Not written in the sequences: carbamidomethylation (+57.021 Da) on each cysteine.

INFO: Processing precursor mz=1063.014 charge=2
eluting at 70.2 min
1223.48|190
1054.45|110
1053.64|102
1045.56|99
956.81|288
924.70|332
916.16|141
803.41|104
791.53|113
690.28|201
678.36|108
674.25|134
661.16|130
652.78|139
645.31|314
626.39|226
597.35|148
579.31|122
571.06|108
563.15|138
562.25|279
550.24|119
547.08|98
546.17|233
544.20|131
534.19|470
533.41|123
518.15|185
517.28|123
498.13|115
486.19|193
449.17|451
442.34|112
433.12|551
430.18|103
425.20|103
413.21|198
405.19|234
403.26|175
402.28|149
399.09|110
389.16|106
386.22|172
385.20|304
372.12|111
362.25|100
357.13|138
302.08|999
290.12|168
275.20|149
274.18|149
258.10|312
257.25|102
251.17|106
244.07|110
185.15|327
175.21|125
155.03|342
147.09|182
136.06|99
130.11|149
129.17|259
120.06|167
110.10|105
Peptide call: VIPGFM[Oxidation]IQGGGFNEQMQQK - strong
PTMs: oxidation on M6; Monoisotopic mass: 2124.0132 Da; Matched intensity: 24%; Backbone bonds with an ion: 6 of 18; Observed mass: 2124.013 Da
Assigned peaks: y(1)+ at 147.09; y(3)+ at 403.26; y(4)+ at 534.19; y(6)+ at 791.53; y(11)+ at 1223.48; b(6)+ at 661.16; y(2)-NH3+ at 258.10; y(3)-H2O+ at 385.20; y(4)-NH3+ at 517.28; y(5)-NH3+ at 645.31; a(2)+ at 185.15; a(5)+ at 486.19; imm F at 120.06

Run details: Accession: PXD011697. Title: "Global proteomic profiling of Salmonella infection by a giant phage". Species sampled: Salmonella phage SPN3US. Sample details: material: cells; medium: M9CA medium with glucose. The sample was digested using trypsin. Spectrometer: Orbitrap Fusion Lumos. Fragment tolerance: 0.5 m/z.